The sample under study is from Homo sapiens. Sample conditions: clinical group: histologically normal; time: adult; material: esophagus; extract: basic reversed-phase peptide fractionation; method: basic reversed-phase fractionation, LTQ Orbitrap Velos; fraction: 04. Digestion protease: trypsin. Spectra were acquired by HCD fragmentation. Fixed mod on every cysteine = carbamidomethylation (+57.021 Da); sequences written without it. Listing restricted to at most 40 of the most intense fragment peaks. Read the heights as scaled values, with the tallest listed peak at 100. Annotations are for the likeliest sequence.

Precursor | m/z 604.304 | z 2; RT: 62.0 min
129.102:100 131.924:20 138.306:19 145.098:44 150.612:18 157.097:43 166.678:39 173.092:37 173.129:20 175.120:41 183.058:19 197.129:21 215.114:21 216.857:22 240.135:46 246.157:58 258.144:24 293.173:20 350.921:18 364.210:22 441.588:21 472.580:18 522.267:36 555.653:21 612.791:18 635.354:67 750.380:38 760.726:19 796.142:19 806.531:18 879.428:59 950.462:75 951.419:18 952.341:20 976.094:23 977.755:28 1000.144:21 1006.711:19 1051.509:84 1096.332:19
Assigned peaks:
175.12,y1 +R
246.16,y2 +A
522.27,y4 +FE
635.35,y5 +L
750.38,y6 +D
879.43,y7 +E
950.46,y8 +A
1051.51,y9 +T
157.10,b1 +(carb)-L
258.14,b2 +T
240.14,b2-18
129.10,a1
145.10,int. TA-28
173.09,int. TA
Putative peptide: (carb)-LTAEDLFEAR (very high, 99%)
Modified residues: carbamylation on the N-terminus
Elemental formula: C52H82N14O19
Calculated mass: 1206.5881 Da
Cleavages seen: 8 of 9
From protein: Plectin (PLEC, Q15149)
Protein's organism: Homo sapiens
Residues the ladder does not order: F7-E8